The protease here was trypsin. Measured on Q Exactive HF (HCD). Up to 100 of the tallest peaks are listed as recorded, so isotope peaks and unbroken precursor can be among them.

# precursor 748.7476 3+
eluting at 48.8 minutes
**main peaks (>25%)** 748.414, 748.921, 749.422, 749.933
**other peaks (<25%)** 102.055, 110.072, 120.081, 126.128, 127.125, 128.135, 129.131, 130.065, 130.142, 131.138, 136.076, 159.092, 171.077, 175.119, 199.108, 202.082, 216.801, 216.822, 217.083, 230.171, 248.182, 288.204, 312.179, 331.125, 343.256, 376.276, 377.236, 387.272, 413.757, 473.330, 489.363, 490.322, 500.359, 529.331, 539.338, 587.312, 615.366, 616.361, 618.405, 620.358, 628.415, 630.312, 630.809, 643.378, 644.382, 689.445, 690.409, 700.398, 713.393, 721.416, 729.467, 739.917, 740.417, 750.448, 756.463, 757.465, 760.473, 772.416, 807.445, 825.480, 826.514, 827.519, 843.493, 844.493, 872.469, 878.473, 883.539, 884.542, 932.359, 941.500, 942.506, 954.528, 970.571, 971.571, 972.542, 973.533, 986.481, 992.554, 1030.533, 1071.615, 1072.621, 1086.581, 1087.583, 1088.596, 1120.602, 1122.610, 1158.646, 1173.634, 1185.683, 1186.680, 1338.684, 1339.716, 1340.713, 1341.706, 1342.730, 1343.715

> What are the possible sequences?
[TMT6plex]-IWNLSENSTSGPTQLVLR - confident

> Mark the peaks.
175.119 → y1
288.204 → y2
387.272 → y3
500.359 → y4
628.415 → y5
729.467 → y6
826.514 → y7
413.757 → y7^2
883.539 → y8
970.571 → y9
1071.615 → y10
1158.646 → y11
343.256 → b1
529.331 → b2
643.378 → b3
756.463 → b4
843.493 → b5
972.542 → b6
1086.581 → b7
825.480 → b5-18
954.528 → b6-18
1122.610 → prec^2
331.125 → int. SEN
102.055 → Imm-E
159.092 → Imm-W
230.171 → whole tag
126.128 → reporter ion
127.125 → reporter ion
128.135 → reporter ion
129.131 → reporter ion
130.142 → reporter ion
131.138 → reporter ion
644.382 → b3 iso1
757.465 → b4 iso1
827.519 → y7 iso1
844.493 → b5 iso1
884.542 → y8 iso1
971.571 → y9 iso1
1072.621 → y10 iso1
1087.583 → b7 iso1